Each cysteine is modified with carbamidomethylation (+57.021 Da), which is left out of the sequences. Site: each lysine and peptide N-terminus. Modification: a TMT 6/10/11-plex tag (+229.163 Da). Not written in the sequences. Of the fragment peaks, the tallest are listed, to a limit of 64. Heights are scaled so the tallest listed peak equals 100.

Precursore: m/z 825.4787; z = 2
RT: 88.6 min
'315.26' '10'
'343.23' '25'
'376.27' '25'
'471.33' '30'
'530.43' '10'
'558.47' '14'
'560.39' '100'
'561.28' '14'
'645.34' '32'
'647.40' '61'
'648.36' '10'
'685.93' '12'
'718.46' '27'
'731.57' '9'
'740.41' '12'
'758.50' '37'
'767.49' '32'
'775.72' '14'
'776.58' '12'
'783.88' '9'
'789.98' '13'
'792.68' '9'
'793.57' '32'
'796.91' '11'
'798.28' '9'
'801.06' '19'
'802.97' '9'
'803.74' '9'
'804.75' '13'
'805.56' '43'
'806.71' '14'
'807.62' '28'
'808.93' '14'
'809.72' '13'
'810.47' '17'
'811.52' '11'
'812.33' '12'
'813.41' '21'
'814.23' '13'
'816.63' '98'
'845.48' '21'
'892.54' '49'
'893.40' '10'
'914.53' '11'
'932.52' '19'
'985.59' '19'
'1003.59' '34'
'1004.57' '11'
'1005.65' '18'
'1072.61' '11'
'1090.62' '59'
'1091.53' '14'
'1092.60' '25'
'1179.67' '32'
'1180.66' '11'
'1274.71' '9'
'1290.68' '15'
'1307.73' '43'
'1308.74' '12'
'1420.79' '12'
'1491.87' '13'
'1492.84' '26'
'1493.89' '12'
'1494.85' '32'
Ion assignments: 560.39 is y3+ | 816.63 is precursor-H2O++ | 647.40 is y4+ | 1090.62 is b9+ | 892.54 is y7+ | 805.56 is y6+ | 1307.73 is y11+ | 758.50 is b5+ | 1003.59 is b8+ | 1179.67 is y10+ | 645.34 is b4+ | 471.33 is b2+ | 718.46 is y5+ | 343.23 is b1+ | 1092.60 is y9+ | 376.27 is y1+ | 845.48 is b6+ | 985.59 is b8-H2O+ | 932.52 is b7+ | 1005.65 is y8+ | 1290.68 is y11-NH3+ | 806.71 is y6+ M+1 | 1091.53 is b9+ M+1 | 558.47 is b3+ | 561.28 is y3+ M+1 | 1308.74 is y11+ M+1 | 740.41 is b5-H2O+ | 1004.57 is b8+ M+1 | 1180.66 is y10+ M+1 | 914.53 is b7-H2O+ | 1072.61 is b9-H2O+ | 315.26 is a1+ | 893.40 is y7+ M+1 | 530.43 is a3+ | 648.36 is y4+ M+1 | 1274.71 is b11+
Proposed sequence: IQSSLSSASPSK
Assignment confidence: 0.99
Chemical formula: C65[13C]8H126N16[15N]2O24
Theoretical neutral mass: 1648.9401 Da
Precursor error: +1.6 ppm
Cleavages seen: 10 of 11
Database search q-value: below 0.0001
From protein: ORC ubiquitin ligase 1 (OBI1, Q5W0B1)
Organism: Homo sapiens

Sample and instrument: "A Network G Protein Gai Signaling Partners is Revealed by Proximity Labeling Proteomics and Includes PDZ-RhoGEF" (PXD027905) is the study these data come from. The analysed material came from Homo sapiens. The protein sample was treated with trypsin for digestion. Mass spectrometer: Orbitrap Fusion. Fragmentation method: CID. Fragment tolerance: 0.5 m/z.